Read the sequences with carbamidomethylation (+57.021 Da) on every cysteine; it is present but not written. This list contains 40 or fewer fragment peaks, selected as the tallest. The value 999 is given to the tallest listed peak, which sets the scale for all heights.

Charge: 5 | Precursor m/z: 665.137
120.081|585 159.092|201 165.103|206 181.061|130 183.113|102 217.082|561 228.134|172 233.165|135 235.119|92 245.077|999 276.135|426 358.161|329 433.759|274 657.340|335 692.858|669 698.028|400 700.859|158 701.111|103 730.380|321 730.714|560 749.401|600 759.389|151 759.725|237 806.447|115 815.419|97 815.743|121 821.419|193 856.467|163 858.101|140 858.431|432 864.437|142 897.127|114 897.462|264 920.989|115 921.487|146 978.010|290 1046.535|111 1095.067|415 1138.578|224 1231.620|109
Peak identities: 433.759 is y6 2+; 657.340 is y11 2+; 692.858 is y12 2+; 749.401 is y13 2+; 856.467 is y15 2+; 920.989 is y16 2+; 978.010 is y17 2+; 1046.535 is y18 2+; 698.028 is y18 3+; 1095.067 is y19 2+; 730.380 is y19 3+; 1138.578 is y20 2+; 759.389 is y20 3+; 1231.620 is y21 2+; 821.419 is y21 3+; 897.127 is y23 3+; 245.077 is b2; 358.161 is b3; 217.082 is a2; 228.134 is internal QV; 235.119 is internal PH; 276.135 is internal FQ; 120.081 is imm F; 159.092 is imm W; 730.714 is y19 3+ isotope; 759.725 is y20 3+ isotope; 897.462 is y23 3+ isotope; 921.487 is y16 2+ isotope
Suggested sequence: DEIFQVQWSPHNETILASSGTDRRLHVW - 99%
Molecular formula: C148H221N43O45 | Monoisotopic mass: 3320.6327 Da | Share of listed intensity explained: 83% | Backbone bonds with an ion: 14 of 27 | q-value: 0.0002 | Protein match: Probable histone-binding protein Caf1 (LOC113509042, A0A7E5X604) | Residues: 320-347 | Species: Trichoplusia ni | Precursor neutral mass: 3320.649 Da | Residues whose order the peaks leave open: D1-E2, F4-Q5, V6-Q7, T14-I15, S18-D22, R23-W28

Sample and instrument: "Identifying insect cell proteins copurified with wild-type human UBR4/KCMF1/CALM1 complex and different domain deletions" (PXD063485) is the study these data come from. The sample comes from Trichoplusia ni. Sample details: strain: High Five cells; material: purified recombinant human UBR4/KCMF1/CALM1 complex with copurified insect proteins; extract: HisTrap affinity and size-exclusion purification. Cleaved with Asp-N. The instrument was Orbitrap Exploris 480, and the fragmentation method was HCD.